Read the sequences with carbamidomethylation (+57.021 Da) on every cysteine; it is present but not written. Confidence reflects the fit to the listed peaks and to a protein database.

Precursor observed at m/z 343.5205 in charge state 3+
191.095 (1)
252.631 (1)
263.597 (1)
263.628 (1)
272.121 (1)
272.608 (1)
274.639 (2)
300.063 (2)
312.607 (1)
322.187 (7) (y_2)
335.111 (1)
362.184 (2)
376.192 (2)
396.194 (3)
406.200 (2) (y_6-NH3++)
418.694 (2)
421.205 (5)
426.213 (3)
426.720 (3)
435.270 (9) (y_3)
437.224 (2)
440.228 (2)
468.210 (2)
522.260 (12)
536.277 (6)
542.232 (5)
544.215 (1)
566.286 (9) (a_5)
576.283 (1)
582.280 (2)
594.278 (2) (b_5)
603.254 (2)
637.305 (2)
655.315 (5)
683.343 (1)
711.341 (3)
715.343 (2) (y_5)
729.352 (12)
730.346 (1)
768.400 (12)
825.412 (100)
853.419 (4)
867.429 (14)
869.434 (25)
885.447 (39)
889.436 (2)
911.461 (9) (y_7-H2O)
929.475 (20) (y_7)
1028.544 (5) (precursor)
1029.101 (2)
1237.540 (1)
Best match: VTILELFR, carrying a calcium ion in place of two protons (+37.947 Da) at an undetermined site (long shot, 35%)

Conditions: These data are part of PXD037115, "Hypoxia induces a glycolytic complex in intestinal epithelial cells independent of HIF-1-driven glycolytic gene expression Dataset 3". Source organism: Homo sapiens. The study asks how hypoxia promotes glycolysis beyond HIF-1-driven transcription of glycolytic enzymes. Rate-limiting glycolytic enzymes were immunoprecipitated from Caco-2 intestinal epithelial cells kept in normoxia or hypoxia (1% O2), and their interactomes were analysed by mass spectrometry. Conditions of this sample: strain: Caco-2; material: cells. The peptides come from proteins digested with trypsin. The mass spectrometer was Q Exactive. The software merged each recognised isotope cluster into one peak at charge 1.